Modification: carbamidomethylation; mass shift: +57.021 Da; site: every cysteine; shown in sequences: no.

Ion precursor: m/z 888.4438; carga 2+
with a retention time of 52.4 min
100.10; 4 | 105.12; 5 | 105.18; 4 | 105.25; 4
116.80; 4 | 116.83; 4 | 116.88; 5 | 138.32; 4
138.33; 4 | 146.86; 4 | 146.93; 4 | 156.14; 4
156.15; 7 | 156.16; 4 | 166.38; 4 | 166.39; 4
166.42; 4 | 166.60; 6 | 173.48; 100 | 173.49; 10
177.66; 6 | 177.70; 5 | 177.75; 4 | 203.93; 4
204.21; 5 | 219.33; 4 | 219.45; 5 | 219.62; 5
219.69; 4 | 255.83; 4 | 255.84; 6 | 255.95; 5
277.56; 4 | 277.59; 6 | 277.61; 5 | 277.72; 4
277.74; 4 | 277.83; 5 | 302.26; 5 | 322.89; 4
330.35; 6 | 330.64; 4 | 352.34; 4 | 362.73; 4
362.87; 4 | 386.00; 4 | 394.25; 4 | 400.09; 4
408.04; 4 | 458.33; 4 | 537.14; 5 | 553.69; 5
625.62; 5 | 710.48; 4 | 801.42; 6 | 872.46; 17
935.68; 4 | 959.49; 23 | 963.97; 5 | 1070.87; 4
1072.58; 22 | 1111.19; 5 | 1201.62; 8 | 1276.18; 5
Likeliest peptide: ISSASEELSAQVEQAAR (fairly confident, 90%)
Mods: none | Monoisotopic mass: 1774.8697 Da | Error: +1.9 ppm | Share of listed intensity explained: 17% | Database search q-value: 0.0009 | Species: Nitratidesulfovibrio vulgaris | Order not shown by the fragments: I1-E6, Q11-R17
Marked peaks: 801.42 is y7, 872.46 is y8, 959.49 is y9, 1072.58 is y10, 1201.62 is y11

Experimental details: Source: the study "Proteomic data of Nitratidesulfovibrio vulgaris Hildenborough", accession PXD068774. The specimen is from Nitratidesulfovibrio vulgaris str. Hildenborough. Recorded for this sample: strain: Hildenborough DSM 644; material: whole cell pellet; treatment: no sulfamethoxazole; dose: 0 µM; medium: hydrogen, acetate, sulfate; time: day 31, late stationary phase; extract: tryptic digest of crude extract. Proteins were proteolysed with trypsin. Run on Orbitrap Fusion, fragmented with HCD.